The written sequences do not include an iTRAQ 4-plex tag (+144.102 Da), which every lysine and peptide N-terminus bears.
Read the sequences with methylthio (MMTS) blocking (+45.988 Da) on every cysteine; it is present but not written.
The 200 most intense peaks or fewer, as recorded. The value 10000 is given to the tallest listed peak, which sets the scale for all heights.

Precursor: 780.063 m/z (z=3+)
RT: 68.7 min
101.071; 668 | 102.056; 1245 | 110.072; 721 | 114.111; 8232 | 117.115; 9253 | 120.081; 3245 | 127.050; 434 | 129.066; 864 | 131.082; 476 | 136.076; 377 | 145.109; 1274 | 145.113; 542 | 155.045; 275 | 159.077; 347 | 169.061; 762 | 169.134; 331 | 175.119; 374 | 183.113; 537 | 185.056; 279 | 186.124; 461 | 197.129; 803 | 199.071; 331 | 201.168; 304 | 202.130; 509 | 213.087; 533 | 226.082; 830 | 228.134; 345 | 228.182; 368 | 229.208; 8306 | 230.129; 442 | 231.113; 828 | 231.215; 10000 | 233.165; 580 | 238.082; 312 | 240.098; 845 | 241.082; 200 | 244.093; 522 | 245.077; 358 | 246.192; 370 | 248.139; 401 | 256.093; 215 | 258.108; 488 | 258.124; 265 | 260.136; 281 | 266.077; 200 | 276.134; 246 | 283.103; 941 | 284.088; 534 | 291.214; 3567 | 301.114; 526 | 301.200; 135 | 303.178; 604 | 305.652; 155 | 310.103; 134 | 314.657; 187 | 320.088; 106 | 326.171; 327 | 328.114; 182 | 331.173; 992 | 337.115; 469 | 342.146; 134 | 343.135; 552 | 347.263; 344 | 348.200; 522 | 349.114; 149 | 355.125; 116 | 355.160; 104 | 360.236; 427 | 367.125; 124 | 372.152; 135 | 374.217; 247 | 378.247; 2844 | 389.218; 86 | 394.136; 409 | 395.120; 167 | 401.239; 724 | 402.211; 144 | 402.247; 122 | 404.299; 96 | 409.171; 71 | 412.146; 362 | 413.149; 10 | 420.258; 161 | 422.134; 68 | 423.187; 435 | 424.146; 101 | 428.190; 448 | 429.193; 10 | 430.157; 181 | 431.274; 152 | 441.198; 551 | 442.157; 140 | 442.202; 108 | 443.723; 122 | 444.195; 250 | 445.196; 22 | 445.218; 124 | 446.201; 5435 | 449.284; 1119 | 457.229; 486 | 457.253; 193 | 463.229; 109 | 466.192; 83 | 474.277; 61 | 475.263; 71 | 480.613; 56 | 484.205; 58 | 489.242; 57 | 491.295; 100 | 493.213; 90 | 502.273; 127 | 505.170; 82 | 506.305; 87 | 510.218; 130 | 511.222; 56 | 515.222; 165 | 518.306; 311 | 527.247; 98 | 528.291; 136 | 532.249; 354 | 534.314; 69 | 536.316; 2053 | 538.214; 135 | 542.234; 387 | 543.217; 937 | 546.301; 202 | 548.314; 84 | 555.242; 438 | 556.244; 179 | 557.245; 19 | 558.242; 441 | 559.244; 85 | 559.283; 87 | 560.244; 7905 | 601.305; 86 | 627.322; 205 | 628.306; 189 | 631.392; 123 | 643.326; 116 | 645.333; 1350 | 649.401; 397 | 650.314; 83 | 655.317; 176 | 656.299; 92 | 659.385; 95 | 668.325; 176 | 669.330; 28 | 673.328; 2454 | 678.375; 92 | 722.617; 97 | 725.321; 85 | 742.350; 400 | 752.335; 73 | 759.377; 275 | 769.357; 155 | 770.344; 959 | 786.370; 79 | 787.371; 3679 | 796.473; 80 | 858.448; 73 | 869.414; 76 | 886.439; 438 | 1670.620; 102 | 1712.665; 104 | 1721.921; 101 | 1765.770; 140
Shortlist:
1. GEDNINVVEGNEQFISASK: 0.99
Modified residues: only the fixed ones
Elemental formula: C94[13C]6H160N26[15N]2O36
Calculated mass: 2337.1692 Da
Matched intensity: 60%
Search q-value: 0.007
Protein: Serine protease 1 (PRSS1, P00760)
Location: 74-92
Ions assigned:
117.12  reporter
114.11  reporter
560.24  b4+
446.20  b3+
787.37  b6+
291.21  y1+
120.08  immonium F
378.25  y2+
673.33  b5+
536.32  y4+
645.33  a5+
145.11  whole tag
102.06  immonium E
449.28  y3+
331.17  b2+
770.34  b6-NH3+
283.10  internal EGN-H2O
543.22  b4-NH3+
240.10  internal EQ-H2O
226.08  internal NE-H2O
101.07  immonium Q
303.18  a2+
301.11  internal EGN
244.09  internal NE
202.13  b1+
258.11  internal EQ
131.08  internal SA-CO
428.19  b3-H2O+
886.44  b7+
360.24  y2-H2O+
248.14  internal QF-CO
649.40  y5+
542.23  b4-H2O+
245.08  internal ED
532.25  a4+
159.08  internal SA
228.13  internal NI
518.31  y4-H2O+
759.38  a6+
276.13  internal QF
430.16  internal EGNE
655.32  b5-H2O+
769.36  b6-H2O+
431.27  y3-H2O+
372.15  internal NEQ
631.39  y5-H2O+
656.30  b5-NH3+
389.22  internal QFI
796.47  y6+
869.41  b7-NH3+
858.45  a7+
429.19  b3-H2O+ isotope

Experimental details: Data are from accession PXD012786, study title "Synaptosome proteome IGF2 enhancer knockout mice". The sample originates from Mus musculus. Experimental condition: strain: 129S1 background; material: striatal synaptosomes; itraq channels: wild type and Igf2 enhancer knockout striatum pools. The digesting enzyme was trypsin. The instrument was Q Exactive.